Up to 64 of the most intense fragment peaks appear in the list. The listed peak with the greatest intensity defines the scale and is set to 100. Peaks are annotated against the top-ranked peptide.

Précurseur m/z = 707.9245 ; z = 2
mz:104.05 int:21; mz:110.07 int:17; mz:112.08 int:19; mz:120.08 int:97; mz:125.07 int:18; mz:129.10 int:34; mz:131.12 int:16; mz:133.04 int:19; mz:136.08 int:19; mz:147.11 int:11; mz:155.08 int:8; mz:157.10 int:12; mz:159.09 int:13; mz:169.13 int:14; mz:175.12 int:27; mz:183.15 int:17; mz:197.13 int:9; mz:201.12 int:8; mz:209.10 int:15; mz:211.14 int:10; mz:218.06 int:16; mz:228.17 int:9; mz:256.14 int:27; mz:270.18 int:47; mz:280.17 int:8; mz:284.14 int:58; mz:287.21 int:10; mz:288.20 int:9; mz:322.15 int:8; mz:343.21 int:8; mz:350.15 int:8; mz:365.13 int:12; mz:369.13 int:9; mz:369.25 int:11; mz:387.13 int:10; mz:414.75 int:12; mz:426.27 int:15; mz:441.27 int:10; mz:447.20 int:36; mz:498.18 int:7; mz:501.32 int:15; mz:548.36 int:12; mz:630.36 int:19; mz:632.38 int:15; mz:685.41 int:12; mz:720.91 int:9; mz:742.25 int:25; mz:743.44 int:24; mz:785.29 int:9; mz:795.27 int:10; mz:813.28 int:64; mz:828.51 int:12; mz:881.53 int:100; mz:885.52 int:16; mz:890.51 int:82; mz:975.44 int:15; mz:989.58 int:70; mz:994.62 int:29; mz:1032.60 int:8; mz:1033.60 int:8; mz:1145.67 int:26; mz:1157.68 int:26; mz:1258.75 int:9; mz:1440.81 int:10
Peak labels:
120.08: F immonium
129.10: a2
157.10: b2
175.12: y1
270.18: b3
288.20: y2
369.25: int VLK[+27.9949]
426.27: b4
501.32: y4
630.36: y5
743.44: y6
890.51: y7
989.58: y8
1145.67: y9
1258.75: y10
Best candidate: GVLK[+27.9949]VFLENVIR
Assignment confidence: highly likely
Explained intensity: 36%
Stretches of unproven order: G1-V2, N9-V10

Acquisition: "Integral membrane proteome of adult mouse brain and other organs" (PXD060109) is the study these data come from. The biological material was derived from Mus musculus. Experimental condition: genotype: wild type; material: bladder; extract: integral membrane fraction (carbonate-extracted); time: adult. The digestion used trypsin.